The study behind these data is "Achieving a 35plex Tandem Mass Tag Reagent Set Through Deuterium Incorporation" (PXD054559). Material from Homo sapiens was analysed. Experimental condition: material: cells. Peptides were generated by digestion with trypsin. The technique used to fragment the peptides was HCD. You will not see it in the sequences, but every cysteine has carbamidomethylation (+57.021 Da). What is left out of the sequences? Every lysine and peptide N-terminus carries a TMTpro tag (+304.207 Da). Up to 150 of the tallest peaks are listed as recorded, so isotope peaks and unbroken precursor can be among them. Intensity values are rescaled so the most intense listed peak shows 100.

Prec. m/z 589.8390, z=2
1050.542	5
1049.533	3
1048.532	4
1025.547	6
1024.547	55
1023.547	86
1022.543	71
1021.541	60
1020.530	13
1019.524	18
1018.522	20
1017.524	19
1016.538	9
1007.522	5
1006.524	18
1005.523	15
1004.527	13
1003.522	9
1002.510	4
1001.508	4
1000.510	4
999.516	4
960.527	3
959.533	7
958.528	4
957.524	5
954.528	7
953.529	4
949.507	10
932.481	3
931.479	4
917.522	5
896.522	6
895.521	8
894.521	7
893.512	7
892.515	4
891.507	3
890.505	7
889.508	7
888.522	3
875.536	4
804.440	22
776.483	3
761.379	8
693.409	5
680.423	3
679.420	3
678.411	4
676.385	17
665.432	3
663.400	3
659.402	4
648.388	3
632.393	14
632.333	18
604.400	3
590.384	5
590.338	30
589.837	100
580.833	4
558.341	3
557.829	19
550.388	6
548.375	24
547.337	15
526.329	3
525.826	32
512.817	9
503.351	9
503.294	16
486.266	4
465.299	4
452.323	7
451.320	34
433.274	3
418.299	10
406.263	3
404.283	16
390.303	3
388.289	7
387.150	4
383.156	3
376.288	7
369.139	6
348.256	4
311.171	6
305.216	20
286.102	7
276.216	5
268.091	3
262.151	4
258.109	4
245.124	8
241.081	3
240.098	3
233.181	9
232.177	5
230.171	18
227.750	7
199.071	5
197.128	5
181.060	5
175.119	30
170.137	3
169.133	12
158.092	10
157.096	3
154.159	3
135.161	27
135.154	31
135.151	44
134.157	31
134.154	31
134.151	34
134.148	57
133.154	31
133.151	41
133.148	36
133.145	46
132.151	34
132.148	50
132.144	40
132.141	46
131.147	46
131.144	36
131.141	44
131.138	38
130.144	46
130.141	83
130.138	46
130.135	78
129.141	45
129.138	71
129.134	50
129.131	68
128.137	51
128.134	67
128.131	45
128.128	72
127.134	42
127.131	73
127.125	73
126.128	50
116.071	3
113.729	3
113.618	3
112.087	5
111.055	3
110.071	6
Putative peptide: LEEQLSR
Reliability: 0.95
PTMs: only the fixed ones | Elemental formula: C44[13C]7H88N12[15N]2O17 | Calculated mass: 1177.6627 Da | Explained intensity: 69% | Bonds covered: 6 of 6 | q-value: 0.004
Peak labels: imm R-NH3 112.09, reporter 126.13, reporter 127.13, reporter 127.13, reporter 127.13, reporter 128.13, reporter 128.13, reporter 128.13, reporter 128.14, reporter 129.13, reporter 129.13, reporter 129.14, reporter 129.14, reporter 130.14, reporter 130.14, reporter 130.14, reporter 130.14, reporter 131.14, reporter 131.14, reporter 131.14, reporter 131.15, reporter 132.14, reporter 132.14, reporter 132.15, reporter 132.15, reporter 133.15, reporter 133.15, reporter 133.15, reporter 133.15, reporter 134.15, reporter 134.15, reporter 134.15, reporter 134.16, reporter 135.15, reporter 135.15, reporter 135.16, y1-NH3+ 158.09, y1+ 175.12, y2-NH3+ 245.12, y2+ 262.15, cleaved tag 305.22, a1+ 390.30, b1+ 418.30, y4-NH3+ 486.27, y4+ 503.29, b2+ 547.34, p-H2O++ 580.83, p++ 589.84, p++ isotope 590.34, y5+ 632.33, a3+ 648.39, b3+ 676.39, y6+ 761.38, b4+ 804.44, b5+ 917.52